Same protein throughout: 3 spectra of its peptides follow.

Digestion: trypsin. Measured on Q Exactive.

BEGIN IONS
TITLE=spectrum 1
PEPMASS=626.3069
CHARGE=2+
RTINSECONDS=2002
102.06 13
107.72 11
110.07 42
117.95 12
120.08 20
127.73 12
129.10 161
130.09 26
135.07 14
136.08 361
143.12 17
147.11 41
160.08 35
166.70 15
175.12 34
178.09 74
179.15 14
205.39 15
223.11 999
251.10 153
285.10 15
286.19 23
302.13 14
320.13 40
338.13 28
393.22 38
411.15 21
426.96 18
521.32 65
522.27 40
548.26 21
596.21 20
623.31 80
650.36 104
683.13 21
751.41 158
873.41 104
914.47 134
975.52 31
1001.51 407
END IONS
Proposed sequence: SYSYTEAFRK (high)
Peaks accounted for: [(147.11, "y1"), (521.32, "y4"), (650.36, "y5"), (751.41, "y6"), (914.47, "y7"), (1001.51, "y8"), (251.10, "b2"), (338.13, "b3"), (129.10, "y1-H2O"), (130.09, "y1-NH3"), (286.19, "y2-NH3"), (320.13, "b3-H2O"), (223.11, "a2"), (302.13, "int. TEA"), (102.06, "immonium E"), (120.08, "immonium F"), (136.08, "immonium Y")]

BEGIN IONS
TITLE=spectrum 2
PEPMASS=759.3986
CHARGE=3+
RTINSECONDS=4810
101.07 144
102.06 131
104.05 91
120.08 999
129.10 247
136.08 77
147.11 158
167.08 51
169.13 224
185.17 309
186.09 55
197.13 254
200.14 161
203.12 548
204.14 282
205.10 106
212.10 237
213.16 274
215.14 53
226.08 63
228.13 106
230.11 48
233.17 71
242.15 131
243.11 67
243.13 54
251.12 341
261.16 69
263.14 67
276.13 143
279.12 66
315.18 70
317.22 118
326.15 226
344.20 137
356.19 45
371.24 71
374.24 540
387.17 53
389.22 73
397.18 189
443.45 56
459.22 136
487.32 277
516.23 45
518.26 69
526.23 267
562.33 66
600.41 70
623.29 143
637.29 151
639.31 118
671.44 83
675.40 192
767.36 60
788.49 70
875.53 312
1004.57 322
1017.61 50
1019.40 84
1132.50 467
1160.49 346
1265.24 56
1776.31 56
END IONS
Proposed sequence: FMPNNAELQNIEGFALIGLGK (high)
Peaks accounted for: [(147.11, "y1"), (204.14, "y2"), (317.22, "y3"), (374.24, "y4"), (487.32, "y5"), (600.41, "y6"), (671.44, "y7"), (875.53, "y9"), (1004.57, "y10"), (279.12, "b2"), (129.10, "y1-H2O"), (251.12, "a2"), (228.13, "int. GLG"), (276.13, "int. GFA"), (326.15, "int. PNN"), (356.19, "int. LQN"), (389.22, "int. GFAL"), (397.18, "int. PNNA"), (526.23, "int. PNNAE"), (639.31, "int. PNNAEL"), (101.07, "immonium Q"), (102.06, "immonium E"), (104.05, "immonium M"), (120.08, "immonium F")]

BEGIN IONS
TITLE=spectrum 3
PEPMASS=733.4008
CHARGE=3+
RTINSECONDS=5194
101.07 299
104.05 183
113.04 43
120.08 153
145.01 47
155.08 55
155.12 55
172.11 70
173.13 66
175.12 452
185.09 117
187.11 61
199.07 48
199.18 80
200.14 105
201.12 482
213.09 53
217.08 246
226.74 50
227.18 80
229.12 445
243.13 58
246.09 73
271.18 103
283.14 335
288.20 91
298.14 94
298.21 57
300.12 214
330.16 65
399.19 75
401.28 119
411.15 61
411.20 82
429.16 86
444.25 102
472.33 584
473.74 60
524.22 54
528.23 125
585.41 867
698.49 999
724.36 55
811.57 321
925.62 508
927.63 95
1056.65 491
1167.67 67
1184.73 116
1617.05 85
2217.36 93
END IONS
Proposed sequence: VETDTVSPGQQMNLLLALLR (high)
Peaks accounted for: [(175.12, "y1"), (288.20, "y2"), (401.28, "y3"), (472.33, "y4"), (585.41, "y5"), (698.49, "y6"), (811.57, "y7"), (925.62, "y8"), (1056.65, "y9"), (1184.73, "y10"), (229.12, "b2"), (330.16, "b3"), (271.18, "y2-NH3"), (1167.67, "y10-NH3"), (528.23, "b5-H2O"), (201.12, "a2"), (155.08, "int. PG"), (185.09, "int. SP"), (187.11, "int. VS"), (199.07, "int. TD-H2O"), (199.18, "int. LL-CO"), (217.08, "int. TD"), (227.18, "int. LL"), (246.09, "int. MN"), (283.14, "int. PGQ"), (298.21, "int. LLA"), (411.20, "int. PGQQ"), (101.07, "immonium Q"), (104.05, "immonium M")]

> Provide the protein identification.
Tetratricopeptide repeat protein (FUT82_15070, A0A0B7GWD4, Treponema phagedenis).

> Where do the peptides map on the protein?
FMPNNAELQNIEGFALIGLGK (99-119), SYSYTEAFRK (479-488), VETDTVSPGQQMNLLLALLR (652-671).

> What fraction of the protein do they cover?
51 of 674 residues; coverage 8%.